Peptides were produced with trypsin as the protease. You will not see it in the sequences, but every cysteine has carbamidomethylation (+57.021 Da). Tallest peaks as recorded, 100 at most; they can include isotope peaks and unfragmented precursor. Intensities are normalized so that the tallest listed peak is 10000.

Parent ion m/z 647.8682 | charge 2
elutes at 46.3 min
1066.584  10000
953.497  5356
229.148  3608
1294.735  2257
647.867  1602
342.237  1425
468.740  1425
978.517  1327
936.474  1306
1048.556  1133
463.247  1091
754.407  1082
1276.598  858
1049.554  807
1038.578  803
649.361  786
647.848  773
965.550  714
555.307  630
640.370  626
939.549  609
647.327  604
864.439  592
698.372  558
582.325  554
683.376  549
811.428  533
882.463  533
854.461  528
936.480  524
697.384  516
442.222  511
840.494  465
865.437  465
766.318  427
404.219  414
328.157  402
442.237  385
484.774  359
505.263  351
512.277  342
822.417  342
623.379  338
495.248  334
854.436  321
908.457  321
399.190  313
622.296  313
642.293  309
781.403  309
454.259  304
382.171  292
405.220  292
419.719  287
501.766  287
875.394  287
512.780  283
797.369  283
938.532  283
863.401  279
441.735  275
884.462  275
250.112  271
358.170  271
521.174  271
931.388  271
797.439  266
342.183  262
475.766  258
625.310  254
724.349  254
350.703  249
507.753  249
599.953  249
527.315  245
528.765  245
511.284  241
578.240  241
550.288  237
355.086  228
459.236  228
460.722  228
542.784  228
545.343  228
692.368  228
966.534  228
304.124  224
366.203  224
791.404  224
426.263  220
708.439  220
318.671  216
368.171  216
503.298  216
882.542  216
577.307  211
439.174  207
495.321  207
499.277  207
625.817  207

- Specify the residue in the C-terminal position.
  Leucine or isoleucine, i.e. L/I.

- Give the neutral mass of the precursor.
  1293.722 Da, i.e. (m/z − 1.00728) × 2.

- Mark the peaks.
  y3 +LPL (342.237), b4 (442.222), b5 +L (555.307), b6 +Q (683.376), b6^2+ (342.183), b7 +Q (811.428), b8 +A (882.463), b8^2+ (441.735), b9 +A (953.497), b10 +L (1066.584), b11^2+ +P (582.325), b8-H2O (864.439), b9-NH3 (936.480), b9-NH3^2+ (468.740), a5 (527.315), p^2+ (647.867), p (1294.735), b8-H2O isotope (865.437)

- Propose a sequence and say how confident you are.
  TPDKLQQAALPL
Confidence in the match: confident

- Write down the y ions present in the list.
  y3.

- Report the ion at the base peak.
  mz=1066.584; ion=b10; description=the first 10 residues (TPDKLQQAAL), charge 1+

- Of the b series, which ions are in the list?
  b4, b5, b6, b7, b8, b9, b10 and b11.

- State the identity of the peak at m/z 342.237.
  The ion y3 gives the peak at m/z 342.237; it corresponds to the last 3 residues (LPL), charge 1+.